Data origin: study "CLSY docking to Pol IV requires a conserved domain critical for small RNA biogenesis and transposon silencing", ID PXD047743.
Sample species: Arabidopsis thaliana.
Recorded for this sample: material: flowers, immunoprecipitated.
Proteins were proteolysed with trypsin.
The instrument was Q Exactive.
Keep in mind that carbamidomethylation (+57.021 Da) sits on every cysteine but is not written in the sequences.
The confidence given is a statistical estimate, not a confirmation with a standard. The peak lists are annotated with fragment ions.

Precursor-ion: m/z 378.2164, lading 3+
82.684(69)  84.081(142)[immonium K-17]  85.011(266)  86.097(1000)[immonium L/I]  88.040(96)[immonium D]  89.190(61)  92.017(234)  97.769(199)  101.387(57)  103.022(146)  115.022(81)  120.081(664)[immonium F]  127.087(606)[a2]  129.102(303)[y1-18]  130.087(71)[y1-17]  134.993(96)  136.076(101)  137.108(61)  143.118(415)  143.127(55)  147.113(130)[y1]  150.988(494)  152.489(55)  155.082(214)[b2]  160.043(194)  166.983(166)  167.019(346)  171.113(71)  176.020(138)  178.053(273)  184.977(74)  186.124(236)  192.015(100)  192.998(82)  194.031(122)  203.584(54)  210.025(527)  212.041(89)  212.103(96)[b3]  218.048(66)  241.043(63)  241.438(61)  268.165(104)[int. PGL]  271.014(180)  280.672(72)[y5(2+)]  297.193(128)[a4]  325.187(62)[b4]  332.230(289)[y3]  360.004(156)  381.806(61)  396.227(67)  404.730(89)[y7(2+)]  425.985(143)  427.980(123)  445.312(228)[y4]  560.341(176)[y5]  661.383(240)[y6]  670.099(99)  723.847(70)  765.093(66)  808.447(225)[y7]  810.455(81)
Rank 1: GPGLFTDIGKK [99%]
Modified residues: none | Calculated mass: 1131.6288 Da | Mass error: -1.3 ppm | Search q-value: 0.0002 | Residues the ladder does not order: G1-P2, G9-K10